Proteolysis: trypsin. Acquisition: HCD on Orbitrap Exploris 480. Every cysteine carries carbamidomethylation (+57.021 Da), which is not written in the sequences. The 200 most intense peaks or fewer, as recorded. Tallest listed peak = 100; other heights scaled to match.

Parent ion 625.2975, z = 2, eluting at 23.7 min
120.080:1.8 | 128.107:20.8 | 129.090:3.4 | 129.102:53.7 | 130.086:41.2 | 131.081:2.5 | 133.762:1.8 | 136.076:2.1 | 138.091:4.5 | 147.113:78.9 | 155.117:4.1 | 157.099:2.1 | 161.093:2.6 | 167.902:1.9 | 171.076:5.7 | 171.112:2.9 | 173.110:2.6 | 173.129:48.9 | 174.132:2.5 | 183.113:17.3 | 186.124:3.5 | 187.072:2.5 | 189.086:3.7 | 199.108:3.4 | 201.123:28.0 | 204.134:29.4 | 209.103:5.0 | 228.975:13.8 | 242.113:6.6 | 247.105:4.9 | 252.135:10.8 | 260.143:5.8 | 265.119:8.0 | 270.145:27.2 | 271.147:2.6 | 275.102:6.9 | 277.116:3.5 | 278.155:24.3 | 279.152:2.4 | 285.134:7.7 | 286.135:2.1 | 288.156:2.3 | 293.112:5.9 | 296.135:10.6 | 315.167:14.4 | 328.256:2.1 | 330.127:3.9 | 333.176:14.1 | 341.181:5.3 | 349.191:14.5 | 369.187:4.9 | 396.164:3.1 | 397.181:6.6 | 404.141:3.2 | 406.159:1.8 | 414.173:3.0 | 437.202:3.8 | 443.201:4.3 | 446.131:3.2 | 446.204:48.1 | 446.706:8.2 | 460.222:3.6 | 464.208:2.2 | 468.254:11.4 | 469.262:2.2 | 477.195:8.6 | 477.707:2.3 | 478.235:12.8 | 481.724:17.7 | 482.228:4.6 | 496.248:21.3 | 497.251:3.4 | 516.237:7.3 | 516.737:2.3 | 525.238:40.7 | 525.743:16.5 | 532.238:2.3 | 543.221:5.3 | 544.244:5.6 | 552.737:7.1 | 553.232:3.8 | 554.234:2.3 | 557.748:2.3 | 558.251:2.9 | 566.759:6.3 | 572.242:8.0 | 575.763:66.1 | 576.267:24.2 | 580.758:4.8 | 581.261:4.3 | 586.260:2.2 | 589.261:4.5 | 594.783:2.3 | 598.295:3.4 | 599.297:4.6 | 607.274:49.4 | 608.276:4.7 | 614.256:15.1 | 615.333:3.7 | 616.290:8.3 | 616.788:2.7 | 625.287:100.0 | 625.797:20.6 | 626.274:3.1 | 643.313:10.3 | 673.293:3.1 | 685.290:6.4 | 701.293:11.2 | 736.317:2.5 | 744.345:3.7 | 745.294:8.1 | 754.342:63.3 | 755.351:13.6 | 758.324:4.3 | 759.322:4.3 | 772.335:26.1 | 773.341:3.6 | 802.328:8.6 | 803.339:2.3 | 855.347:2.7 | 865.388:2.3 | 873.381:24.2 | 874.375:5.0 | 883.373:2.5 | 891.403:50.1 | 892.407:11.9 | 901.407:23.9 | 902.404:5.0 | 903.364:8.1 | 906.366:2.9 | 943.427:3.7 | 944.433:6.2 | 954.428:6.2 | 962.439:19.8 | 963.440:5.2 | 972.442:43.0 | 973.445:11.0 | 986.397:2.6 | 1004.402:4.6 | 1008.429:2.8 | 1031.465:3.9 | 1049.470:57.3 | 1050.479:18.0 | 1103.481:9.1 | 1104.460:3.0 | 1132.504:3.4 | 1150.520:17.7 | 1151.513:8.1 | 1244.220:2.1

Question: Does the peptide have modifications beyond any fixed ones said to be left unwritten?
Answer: Nope.

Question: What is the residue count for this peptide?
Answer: It contains 11 residues.

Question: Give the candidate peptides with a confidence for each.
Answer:
1) VTSAHFEEAMK - 0.99

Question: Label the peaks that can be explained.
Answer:
ion	m/z
immonium F	120.08
y1-H2O	129.10
y1-NH3	130.09
y1	147.11
internal TS-CO	161.09
internal TS-H2O	171.08
a2	173.13
a2 M+1	174.13
b2-H2O	183.11
internal TS	189.09
b2	201.12
internal AH	209.10
y2-H2O	260.14
b3-H2O	270.15
b3-H2O M+1	271.15
internal FE	277.12
y2	278.16
internal HF	285.13
internal HF M+1	286.14
b3	288.16
internal SAH	296.14
internal EEA	330.13
b4-H2O	341.18
y3	349.19
internal TSAH	397.18
internal FEE	406.16
y7-H2O++	437.20
internal SAHF	443.20
y7++	446.20
y7++ M+1	446.71
y4-H2O	460.22
a5	468.25
a5 M+1	469.26
internal FEEA	477.20
y4	478.24
y8++	481.72
y8++ M+1	482.23
b5	496.25
b5 M+1	497.25
y9-H2O++	516.24
y9-H2O++ M+1	516.74
y9++	525.24
y9++ M+1	525.74
internal HFEE	543.22
y10-H2O++	566.76
y10++	575.76
y10++ M+1	576.27
y5-H2O	589.26
y5	607.27
y5 M+1	608.28
parent-H2O++	616.29
parent-H2O++ M+1	616.79
b6	643.31
y6	754.34
y6 M+1	755.35
y7-H2O	873.38
y7	891.40
y7 M+1	892.41
b8	901.41
b8 M+1	902.40
y8-H2O	944.43
b9-H2O	954.43
y8	962.44
y8 M+1	963.44
b9	972.44
b9 M+1	973.45
y9-H2O	1031.47
y9	1049.47
y9 M+1	1050.48
b10	1103.48
y10-H2O	1132.50
y10	1150.52
y10 M+1	1151.51

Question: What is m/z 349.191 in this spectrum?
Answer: m/z 349.191: y3, the last 3 residues (AMK), charge 1+.

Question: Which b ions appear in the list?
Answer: b2, b3, b5, b6, b8, b9 and b10.